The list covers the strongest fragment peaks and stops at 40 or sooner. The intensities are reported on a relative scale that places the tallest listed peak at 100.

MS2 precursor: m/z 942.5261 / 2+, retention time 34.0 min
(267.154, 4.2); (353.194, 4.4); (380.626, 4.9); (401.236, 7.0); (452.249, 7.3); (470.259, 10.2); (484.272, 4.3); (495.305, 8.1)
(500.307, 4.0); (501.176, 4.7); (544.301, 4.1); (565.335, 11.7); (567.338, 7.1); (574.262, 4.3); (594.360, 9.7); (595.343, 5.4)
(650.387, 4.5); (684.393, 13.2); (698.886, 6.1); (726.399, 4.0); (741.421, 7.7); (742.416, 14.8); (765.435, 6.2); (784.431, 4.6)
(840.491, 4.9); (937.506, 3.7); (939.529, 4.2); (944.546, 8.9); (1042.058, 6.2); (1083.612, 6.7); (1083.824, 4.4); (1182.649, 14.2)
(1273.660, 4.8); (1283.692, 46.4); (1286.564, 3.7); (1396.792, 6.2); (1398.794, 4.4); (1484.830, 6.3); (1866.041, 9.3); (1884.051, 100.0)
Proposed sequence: VSITSITVENVFVK[+57.0215]YK
How sure: doubtful, 35%
Other candidates: none in contention
Annotated peaks: 401.236 [b4]; 470.259 [b5-18]; 594.360 [y4]; 684.393 [b7-18]; 698.886 [y11(2+)]; 741.421 [y5]; 742.416 [y12(2+)]; 784.431 [y13-17(2+)]; 840.491 [y6]; 937.506 [y7-17]; 1182.649 [y9]; 1273.660 [b12-17]; 1283.692 [y10]; 1396.792 [y11]

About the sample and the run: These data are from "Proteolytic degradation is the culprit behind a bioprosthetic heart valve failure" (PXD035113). The material is from Homo sapiens. Proteins were digested with trypsin. The experiment used maXis as its mass spectrometer.